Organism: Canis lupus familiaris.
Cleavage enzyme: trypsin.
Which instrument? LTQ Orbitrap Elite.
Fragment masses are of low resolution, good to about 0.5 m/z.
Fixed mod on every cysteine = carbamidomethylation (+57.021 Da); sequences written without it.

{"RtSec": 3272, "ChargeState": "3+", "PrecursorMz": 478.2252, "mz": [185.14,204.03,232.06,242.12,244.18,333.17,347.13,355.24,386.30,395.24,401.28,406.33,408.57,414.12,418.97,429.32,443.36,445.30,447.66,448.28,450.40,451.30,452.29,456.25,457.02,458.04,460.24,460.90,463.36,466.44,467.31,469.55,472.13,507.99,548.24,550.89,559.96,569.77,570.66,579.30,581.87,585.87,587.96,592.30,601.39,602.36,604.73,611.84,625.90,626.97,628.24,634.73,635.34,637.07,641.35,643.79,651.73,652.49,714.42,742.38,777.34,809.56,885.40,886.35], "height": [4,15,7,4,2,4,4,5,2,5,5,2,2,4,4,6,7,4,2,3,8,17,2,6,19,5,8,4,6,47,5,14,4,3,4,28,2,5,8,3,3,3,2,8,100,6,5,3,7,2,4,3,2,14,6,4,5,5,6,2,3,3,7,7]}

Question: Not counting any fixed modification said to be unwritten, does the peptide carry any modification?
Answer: Yep: oxidation on M7.

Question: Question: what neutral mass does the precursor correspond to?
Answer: A neutral mass of 1431.654 Da follows from (m/z − 1.00728) × 3.

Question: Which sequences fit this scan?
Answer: CATSKPM[Oxidation]FFAEK
Probability: 0.99

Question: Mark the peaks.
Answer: y10^2 601.39, y9^2 550.89, a2 204.03, y11^2 637.07, y10-H2O^2 592.30, b2 232.06, y7 885.40, y5 641.35, b3 333.17, y3 347.13, b5 548.24